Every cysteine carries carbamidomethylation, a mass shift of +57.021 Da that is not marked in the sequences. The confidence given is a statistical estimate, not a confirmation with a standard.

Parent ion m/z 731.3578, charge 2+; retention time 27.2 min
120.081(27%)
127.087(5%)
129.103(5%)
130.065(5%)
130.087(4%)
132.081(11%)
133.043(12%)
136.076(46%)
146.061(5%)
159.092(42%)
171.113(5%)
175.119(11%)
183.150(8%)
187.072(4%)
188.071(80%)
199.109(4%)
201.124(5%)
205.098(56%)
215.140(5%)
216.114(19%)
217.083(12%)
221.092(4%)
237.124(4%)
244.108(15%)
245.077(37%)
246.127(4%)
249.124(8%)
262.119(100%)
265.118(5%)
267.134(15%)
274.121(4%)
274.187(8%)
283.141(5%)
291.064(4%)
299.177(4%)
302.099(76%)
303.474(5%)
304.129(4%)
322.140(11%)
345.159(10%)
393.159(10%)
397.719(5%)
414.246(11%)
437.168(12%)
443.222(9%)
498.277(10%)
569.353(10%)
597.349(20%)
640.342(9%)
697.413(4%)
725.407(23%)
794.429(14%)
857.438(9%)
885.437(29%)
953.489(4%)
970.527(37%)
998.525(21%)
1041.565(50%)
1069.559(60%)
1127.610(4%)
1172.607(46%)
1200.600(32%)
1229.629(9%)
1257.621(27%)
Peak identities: 205.098 y1 +W; 262.119 y2 +G; 393.159 y3 +M; 498.277 b5; 597.349 b6 +V; 299.177 b6^2+; 725.407 b7 +Q; 885.437 b8 +C; 443.222 b8^2+; 998.525 b9 +L; 1069.559 b10 +A; 1200.600 b11 +M; 1257.621 b12 +G; 244.108 y2-H2O; 569.353 a6; 697.413 a7; 857.438 a8; 970.527 a9; 1041.565 a10; 1172.607 a11; 1229.629 a12; 345.159 internal CLA; 133.043 imm C(cam); 159.092 imm W
First choice: RLGNGVQCLAMGW (99%)
Modified residues: only the fixed ones | Matched intensity: 56% | Bonds covered: 8 of 12 | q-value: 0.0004 | Protein's organism: Homo sapiens | Measured neutral mass: 1460.701 Da | Peptide ends: one end was not made by the enzyme | Residues whose order the peaks leave open: R1-G5

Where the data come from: Species: Homo sapiens. Sample conditions: material: sputum. Digestion was done with trypsin. What were the spectra measured on? Q Exactive HF.